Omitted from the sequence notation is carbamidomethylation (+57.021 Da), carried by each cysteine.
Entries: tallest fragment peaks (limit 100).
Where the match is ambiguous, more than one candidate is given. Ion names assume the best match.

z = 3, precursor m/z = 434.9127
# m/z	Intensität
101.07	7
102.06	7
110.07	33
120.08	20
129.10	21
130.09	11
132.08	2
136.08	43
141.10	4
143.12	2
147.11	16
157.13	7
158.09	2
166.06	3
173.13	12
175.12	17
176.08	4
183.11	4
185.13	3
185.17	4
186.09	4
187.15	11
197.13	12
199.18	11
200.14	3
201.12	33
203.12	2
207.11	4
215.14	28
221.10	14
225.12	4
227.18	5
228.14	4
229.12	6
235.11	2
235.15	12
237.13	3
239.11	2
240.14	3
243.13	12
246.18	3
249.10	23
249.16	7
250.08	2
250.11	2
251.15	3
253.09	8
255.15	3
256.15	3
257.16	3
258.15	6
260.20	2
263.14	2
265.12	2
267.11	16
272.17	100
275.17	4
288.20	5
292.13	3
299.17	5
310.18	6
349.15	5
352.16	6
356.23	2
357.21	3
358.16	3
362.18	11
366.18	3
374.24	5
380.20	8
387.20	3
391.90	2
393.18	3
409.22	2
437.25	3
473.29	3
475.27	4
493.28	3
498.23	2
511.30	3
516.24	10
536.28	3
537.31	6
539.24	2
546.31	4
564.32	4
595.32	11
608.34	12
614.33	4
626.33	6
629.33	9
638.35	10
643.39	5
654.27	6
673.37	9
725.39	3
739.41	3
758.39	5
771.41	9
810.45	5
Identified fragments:
147.11  y1 +K
275.17  y2 +Q
374.24  y3 +V
511.30  y4 +H
256.15  y4++
626.33  y5 +D
739.41  y6 +I
810.45  y7 +A
391.90  y10+++ +HLL
267.11  b2 +EH
380.20  b3 +L
493.28  b4 +L
564.32  b5 +A
129.10  y1-H2O
130.09  y1-NH3
257.16  y2-H2O
258.15  y2-NH3
356.23  y3-H2O
357.21  y3-NH3
249.10  b2-H2O
362.18  b3-H2O
475.27  b4-H2O
546.31  b5-H2O
102.06  a1
239.11  a2
352.16  internal DHV
366.18  internal IDH
101.07  imm(Q)
110.07  imm(H)
Best match: EHLLAIDHVQK
ID confidence: very high
Mods: none | Chemical formula: C58H95N17O17 | Calculated mass: 1301.7092 Da | Precursor mass error: +5.4 ppm | Share of listed intensity explained: 28% | Cleavages seen: 10 of 10 | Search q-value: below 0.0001 | From protein: 1,3-beta-glucan synthase (GSC1, A0A1D8PCT0) | Residues: 766-776 | Taxon: Candida albicans | Stretches of unproven order: none

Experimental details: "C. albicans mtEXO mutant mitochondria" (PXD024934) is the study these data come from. The sample was prepared from Candida albicans. The sample: material: isolated mitochondria; extract: FASP trypsin digest. Peptides were generated by digestion with trypsin. MS2 spectra: HCD, acquired on LTQ Orbitrap Elite.